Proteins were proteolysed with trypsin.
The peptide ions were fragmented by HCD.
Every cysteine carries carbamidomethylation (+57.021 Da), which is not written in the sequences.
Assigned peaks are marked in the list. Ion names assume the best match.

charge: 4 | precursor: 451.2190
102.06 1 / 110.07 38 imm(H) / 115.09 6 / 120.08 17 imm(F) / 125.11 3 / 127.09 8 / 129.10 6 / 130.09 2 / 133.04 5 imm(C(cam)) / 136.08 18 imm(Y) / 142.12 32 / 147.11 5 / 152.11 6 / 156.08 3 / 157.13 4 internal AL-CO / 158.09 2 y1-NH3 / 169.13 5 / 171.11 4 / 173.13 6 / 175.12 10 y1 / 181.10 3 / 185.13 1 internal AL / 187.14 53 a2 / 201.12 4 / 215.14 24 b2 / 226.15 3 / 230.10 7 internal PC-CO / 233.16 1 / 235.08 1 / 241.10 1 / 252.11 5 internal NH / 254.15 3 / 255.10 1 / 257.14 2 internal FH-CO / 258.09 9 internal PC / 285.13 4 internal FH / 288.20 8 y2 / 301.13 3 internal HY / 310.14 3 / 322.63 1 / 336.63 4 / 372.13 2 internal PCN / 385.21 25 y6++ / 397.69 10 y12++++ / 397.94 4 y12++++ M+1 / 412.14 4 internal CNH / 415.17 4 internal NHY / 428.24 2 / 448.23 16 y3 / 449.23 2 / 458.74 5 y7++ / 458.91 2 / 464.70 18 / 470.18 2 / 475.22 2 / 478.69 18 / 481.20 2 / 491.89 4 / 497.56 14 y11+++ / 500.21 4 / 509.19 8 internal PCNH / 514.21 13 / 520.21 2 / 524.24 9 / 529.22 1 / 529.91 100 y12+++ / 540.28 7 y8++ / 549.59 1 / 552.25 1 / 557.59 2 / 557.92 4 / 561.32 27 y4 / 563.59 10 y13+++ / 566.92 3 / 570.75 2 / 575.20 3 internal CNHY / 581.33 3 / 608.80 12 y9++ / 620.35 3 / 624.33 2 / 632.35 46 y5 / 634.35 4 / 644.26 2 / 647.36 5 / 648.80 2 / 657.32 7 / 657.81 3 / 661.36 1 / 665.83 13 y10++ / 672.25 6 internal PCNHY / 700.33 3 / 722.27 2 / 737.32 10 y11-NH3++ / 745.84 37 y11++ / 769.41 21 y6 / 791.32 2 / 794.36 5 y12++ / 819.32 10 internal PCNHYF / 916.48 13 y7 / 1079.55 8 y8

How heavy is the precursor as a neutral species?
First m/z − 1.00728, then × 4: 1800.847 Da.

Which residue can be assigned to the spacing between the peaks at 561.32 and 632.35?
gap=71.03; residue=alanine (A); residue mass=71.04

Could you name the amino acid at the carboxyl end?
Arginine, i.e. R.

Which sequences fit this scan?
1) ITPCNHYFHALCLR 0.99